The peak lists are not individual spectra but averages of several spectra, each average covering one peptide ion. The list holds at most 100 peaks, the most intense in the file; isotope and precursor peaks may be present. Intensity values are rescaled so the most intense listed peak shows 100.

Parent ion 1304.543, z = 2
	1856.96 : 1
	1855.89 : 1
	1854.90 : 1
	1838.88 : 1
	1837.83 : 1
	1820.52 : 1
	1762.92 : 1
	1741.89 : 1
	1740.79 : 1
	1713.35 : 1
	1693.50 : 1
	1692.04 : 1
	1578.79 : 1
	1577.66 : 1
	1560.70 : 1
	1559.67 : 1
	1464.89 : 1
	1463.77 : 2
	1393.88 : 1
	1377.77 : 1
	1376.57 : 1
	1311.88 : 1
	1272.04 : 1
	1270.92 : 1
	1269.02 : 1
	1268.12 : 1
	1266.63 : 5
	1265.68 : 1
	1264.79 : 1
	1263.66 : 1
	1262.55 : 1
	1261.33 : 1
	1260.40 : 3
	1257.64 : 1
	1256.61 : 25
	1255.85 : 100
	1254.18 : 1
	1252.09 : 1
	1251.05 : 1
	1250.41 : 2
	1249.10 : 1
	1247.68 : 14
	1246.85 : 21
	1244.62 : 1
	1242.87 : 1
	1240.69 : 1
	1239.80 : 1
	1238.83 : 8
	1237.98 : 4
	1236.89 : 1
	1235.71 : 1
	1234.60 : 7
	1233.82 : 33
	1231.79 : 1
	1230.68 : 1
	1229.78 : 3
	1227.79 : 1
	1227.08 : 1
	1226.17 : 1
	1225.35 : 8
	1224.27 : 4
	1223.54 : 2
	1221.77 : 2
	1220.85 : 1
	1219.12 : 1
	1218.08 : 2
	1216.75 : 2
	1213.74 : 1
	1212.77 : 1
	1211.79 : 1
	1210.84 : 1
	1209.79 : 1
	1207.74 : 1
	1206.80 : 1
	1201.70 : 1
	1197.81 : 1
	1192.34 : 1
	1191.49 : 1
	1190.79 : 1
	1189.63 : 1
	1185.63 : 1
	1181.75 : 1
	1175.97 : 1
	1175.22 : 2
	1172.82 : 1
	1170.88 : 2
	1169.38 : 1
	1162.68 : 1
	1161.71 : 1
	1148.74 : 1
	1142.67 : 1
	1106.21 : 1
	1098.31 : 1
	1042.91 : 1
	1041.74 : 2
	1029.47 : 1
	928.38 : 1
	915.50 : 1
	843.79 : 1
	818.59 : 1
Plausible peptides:
  TS(+79.97)EENINYNSNNSNENSVQDKK, probability 60%
  T(+79.97)SEENINYNSNNSNENSVQDKK, probability 30%
Localization is not certain.
Fragment assignments for the leading candidate: y20++ 1170.88; parent-H3PO4++ 1255.85

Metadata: Sample organism: Plasmodium falciparum. Precursors were fragmented using CID. Expect fragment mass errors of up to 0.5 m/z.